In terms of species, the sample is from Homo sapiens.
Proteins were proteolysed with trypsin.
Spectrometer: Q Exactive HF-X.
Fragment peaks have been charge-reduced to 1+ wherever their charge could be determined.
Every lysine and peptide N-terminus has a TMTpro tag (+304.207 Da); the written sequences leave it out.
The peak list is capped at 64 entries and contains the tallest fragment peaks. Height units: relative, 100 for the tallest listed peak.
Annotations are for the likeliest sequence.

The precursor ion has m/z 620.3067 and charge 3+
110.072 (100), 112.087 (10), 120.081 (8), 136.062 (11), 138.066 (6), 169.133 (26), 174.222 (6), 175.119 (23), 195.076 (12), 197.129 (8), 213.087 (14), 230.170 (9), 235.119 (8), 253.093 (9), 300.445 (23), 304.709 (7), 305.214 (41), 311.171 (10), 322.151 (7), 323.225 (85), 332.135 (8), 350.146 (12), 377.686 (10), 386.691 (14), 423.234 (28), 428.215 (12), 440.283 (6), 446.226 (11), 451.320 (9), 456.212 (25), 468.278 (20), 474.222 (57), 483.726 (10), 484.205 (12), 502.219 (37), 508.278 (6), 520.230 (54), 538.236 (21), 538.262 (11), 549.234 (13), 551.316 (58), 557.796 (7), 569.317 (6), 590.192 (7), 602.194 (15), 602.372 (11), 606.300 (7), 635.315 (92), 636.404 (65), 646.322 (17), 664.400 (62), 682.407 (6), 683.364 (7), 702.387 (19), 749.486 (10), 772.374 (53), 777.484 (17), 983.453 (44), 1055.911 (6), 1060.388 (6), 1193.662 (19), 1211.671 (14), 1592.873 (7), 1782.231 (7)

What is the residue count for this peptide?
Residue count: 12.

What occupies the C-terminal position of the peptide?
Arginine [R].

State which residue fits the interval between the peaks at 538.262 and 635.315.
Delta = 97.053; match: proline (P) (residue mass 97.053).

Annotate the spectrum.
175.119 (y1 +R), 423.234 (y3 +FT), 538.262 (y4 +D), 635.315 (y5 +P), 772.374 (y6 +H), 386.691 (y6++), 468.278 (b1 +Y), 377.686 (y6-H2O++), 483.726 (y8-H2O++), 551.316 (b2-H3PO4), 664.400 (b3-H3PO4), 777.484 (b4-H3PO4), 440.283 (a1), 350.146 (internal PDH), 110.072 (H immonium), 112.087 (R-NH3 immonium), 120.081 (F immonium), 305.214 (tag ion)

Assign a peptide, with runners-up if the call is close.
YT(+79.97)LIPDHPDFTR - 0.99

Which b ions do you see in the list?
b1.

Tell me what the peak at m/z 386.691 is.
Ion: y6++. m/z: 386.691. Corresponds to the last 6 residues (HPDFTR), charge 2+.

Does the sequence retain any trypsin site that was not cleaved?
No.